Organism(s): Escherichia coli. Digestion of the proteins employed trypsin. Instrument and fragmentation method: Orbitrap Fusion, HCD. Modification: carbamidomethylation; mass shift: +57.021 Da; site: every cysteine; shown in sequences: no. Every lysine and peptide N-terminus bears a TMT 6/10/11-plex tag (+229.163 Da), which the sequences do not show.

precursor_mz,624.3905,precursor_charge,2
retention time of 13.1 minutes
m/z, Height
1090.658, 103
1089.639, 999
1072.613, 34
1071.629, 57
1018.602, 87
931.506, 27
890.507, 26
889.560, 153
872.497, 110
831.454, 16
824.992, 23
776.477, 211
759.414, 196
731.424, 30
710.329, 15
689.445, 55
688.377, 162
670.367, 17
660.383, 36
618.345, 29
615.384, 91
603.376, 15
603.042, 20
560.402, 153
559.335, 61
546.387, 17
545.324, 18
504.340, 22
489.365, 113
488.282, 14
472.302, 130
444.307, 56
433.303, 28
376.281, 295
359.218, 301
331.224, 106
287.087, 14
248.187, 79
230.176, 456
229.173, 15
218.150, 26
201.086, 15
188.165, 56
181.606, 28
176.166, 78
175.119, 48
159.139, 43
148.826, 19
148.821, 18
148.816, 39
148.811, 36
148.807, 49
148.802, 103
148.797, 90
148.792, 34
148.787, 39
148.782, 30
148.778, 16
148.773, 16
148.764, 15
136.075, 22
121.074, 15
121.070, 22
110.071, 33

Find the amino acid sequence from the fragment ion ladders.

Converting the precursor at m/z 624.3905 (2+) to neutral mass gives 1246.766 Da.

y series, C-terminal residue first, counted from water plus a proton (19.018):
y1 376.281: +357.263 = K(+229.16)
y2 489.365: +113.084 = L/I
y3 560.402: +71.037 = A
y4 689.445: +129.043 = E
y5 776.477: +87.032 = S
y6 889.560: +113.083 = L/I
Last y -> MH+ (whole peptide): 358.21 = E with the terminal +229.16

Series: b; read from: N-terminus; start: a proton (1.007):
b1 359.218: +358.211 = E with the terminal +229.16
b2 472.302: +113.084 = L/I
b3 559.335: +87.033 = S
b4 688.377: +129.042 = E
b5 759.414: +71.037 = A
b6 872.497: +113.083 = L/I
Delta (MH+ - H2O - last b): 357.27 = K(+229.16)

Peptide matched to the spectrum: EISEALK, computed mass 1246.754 Da. Caveat: nothing in these steps tells L from I.

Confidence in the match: near certain
Assigned peaks:
m/z 376.281: y1 +K
m/z 489.365: y2 +L
m/z 560.402: y3 +A
m/z 689.445: y4 +E
m/z 776.477: y5 +S
m/z 889.560: y6 +I
m/z 359.218: b1 +E
m/z 472.302: b2 +I
m/z 559.335: b3 +S
m/z 688.377: b4 +E
m/z 759.414: b5 +A
m/z 872.497: b6 +L
m/z 670.367: b4-H2O
m/z 331.224: a1
m/z 444.307: a2
m/z 660.383: a4
m/z 731.424: a5
m/z 615.384: prec-H2O++